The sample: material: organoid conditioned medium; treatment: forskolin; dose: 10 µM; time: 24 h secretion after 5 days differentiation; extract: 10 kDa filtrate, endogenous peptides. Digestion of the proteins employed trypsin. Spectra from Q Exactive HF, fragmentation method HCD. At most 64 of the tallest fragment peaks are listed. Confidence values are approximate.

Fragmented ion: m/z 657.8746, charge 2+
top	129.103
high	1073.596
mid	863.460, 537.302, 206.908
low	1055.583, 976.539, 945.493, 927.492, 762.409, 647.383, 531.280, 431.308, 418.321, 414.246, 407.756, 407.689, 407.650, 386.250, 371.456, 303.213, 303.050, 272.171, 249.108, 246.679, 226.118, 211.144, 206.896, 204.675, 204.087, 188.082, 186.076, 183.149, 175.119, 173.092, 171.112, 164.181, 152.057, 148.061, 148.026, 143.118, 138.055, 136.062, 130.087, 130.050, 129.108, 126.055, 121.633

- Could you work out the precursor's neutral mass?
  The expression (m/z − 1.00728) × 2 evaluates to 1313.735 Da.

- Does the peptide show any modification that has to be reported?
  Reportable modification: yes; acetylation on the N-terminus.

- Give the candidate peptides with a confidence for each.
  (+42.01)-AKPLTDSEKRK
Confidence: confident
Could also be: none in contention

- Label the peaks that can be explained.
  y1-H2O 129.103
y1-NH3 130.087
y2 303.213
EKR internal 414.246
y3 431.308
y9(2+) 537.302
y5 647.383
y6 762.409
y7 863.460
y8 976.539
y9-H2O 1055.583
y9 1073.596

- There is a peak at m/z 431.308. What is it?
  The ion observed at m/z 431.308 is y3. It represents the last 3 residues (KRK), charge 1+.

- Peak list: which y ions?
  y2, y3, y5, y6, y7, y8 and y9.